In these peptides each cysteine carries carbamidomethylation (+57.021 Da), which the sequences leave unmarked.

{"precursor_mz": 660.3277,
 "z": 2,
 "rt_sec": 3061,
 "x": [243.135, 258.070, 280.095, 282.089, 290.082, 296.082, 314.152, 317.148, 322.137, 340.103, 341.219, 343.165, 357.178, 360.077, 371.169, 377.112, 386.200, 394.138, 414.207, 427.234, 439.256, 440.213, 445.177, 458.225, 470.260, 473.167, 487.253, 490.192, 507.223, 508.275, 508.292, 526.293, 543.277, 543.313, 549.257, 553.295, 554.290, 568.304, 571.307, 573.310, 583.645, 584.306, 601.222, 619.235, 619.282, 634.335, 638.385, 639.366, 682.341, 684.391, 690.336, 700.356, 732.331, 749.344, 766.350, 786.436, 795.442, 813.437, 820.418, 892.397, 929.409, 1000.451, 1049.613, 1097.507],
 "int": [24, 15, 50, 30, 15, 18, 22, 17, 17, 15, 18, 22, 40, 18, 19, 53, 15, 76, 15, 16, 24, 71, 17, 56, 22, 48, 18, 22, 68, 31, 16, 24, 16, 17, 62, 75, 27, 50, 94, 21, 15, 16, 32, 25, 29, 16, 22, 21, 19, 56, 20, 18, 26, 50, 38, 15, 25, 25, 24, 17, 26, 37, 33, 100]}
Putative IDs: {"LDQTLLELNNM[Oxidation]": "99%"}
Error: -2.3 ppm | Explained intensity: 42% | Cleavages seen: 7 of 10
Fragment ions: {"y2": 280.095, "y3": 394.138, "y4": 507.223, "y6": 749.344, "b3": 357.178, "b4": 458.225, "b5": 571.307, "b6": 684.391, "b7": 813.437, "y3-NH3": 377.112, "y4-NH3": 490.192, "y5-NH3": 619.235, "y6-NH3": 732.331, "b4-H2O": 440.213, "b5-H2O": 553.295, "a5": 543.313, "int(LE)": 243.135, "int(LELN)": 470.260}

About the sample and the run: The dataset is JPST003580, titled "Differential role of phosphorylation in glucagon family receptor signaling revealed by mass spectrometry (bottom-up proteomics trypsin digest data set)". Species: Homo sapiens. Cleavage enzyme: trypsin.